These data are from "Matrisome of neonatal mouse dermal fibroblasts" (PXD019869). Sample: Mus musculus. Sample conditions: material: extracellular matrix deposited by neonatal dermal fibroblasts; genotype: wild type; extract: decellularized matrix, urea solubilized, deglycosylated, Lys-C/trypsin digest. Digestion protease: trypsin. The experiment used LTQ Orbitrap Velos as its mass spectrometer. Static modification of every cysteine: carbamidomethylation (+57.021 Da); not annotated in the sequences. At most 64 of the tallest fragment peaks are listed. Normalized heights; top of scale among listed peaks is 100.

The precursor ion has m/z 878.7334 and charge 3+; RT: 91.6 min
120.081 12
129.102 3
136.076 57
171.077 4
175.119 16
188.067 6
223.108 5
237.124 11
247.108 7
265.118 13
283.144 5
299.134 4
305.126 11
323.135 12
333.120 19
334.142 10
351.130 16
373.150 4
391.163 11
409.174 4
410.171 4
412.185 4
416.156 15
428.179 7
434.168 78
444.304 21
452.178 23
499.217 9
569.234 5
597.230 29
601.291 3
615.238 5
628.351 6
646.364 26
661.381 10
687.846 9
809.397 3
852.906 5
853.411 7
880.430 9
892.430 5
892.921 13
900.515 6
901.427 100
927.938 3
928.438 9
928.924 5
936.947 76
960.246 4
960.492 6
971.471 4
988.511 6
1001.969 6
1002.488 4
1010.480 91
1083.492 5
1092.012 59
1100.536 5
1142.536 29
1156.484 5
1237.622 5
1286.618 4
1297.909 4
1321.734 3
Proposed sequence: [+43.0058]-GSYTYFAPSNEAWENLDSDIRR, fairly high
PTMs: carbamylation on the N-terminus
Elemental formula: C115H164N32O40
Theoretical neutral mass: 2633.1783 Da
Intensity explained: 85%
Bond coverage: 12 of 21
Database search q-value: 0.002
Protein match: Periostin (Postn, Q62009)
Organism: Mus musculus
Residues the ladder does not order: G1-S2, S9-E11, A12-E14, N15-D17, S18-D19, I20-R21
Interpreted peaks:
120.081 12 immonium F
129.102 3 none
136.076 57 immonium Y
171.077 4 none
175.119 16 y1
188.067 6 b2
223.108 5 none
237.124 11 int. YT-CO
247.108 7 int. YT-H2O
265.118 13 int. YT
283.144 5 none
299.134 4 int. PSN
305.126 11 none
323.135 12 a3
333.120 19 b3-H2O
334.142 10 none
351.130 16 b3
373.150 4 none
391.163 11 none
409.174 4 none
410.171 4 int. YTY-H2O
412.185 4 int. TYF
416.156 15 none
428.179 7 int. YTY
434.168 78 b4-H2O
444.304 21 y3
452.178 23 b4
499.217 9 int. PSNEA
569.234 5 none
597.230 29 b5-H2O
601.291 3 none
615.238 5 b5
628.351 6 y5-H2O
646.364 26 y5
661.381 10 none
687.846 9 y11(2+)
809.397 3 none
852.906 5 y14(2+)
853.411 7 y14(2+) iso1
880.430 9 none
892.430 5 y15-H2O(2+)
892.921 13 y15-NH3(2+)
900.515 6 none
901.427 100 y15(2+)
927.938 3 y16-H2O(2+)
928.438 9 y16-NH3(2+)
928.924 5 none
936.947 76 y16(2+)
960.246 4 none
960.492 6 none
971.471 4 none
988.511 6 y8
1001.969 6 y17-NH3(2+)
1002.488 4 none
1010.480 91 y17(2+)
1083.492 5 y18-NH3(2+)
1092.012 59 y18(2+)
1100.536 5 y9-NH3
1142.536 29 y19(2+)
1156.484 5 none
1237.622 5 none
1286.618 4 y10-NH3
1297.909 4 none
1321.734 3 none